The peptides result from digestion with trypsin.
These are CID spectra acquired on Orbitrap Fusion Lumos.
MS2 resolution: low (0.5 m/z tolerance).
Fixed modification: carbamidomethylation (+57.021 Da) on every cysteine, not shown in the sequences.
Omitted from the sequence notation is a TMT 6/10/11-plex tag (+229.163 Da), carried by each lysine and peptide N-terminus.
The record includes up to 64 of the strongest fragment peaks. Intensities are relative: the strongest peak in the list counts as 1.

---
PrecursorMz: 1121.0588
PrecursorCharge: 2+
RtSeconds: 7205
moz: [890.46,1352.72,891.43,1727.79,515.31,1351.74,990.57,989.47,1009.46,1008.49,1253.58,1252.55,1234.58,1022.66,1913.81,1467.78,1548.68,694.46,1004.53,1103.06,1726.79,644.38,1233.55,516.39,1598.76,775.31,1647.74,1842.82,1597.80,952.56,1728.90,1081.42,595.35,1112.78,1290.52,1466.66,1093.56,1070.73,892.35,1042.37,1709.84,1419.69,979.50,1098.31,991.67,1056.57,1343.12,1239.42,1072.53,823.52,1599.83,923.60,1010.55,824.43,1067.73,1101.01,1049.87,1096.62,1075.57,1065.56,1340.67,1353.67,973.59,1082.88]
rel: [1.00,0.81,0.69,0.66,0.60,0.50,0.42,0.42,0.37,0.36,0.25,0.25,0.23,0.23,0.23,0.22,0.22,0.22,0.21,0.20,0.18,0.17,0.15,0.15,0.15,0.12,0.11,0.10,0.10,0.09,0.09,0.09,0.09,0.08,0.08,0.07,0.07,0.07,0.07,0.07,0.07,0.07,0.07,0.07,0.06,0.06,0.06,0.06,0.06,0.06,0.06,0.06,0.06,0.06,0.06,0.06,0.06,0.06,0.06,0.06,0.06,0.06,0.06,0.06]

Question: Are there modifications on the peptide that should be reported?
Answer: Nope.

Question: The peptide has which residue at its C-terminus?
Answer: That is arginine (R).

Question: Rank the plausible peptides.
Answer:
#1 VADEMDVMLGQEVGYSIR - 99%

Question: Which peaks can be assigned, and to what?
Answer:
515.31	b3
516.39	b3+i
595.35	y5
644.38	b4
694.46	y6
775.31	b5
823.52	y7
890.46	b6
891.43	b6+i
989.47	b7
1008.49	y9
1233.55	b9
1234.58	y11-H2O
1252.55	y11
1290.52	b10
1351.74	y12
1466.66	y13
1597.80	y14
1709.84	y15-NH3
1726.79	y15

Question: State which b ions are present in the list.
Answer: b3, b4, b5, b6, b7, b9 and b10.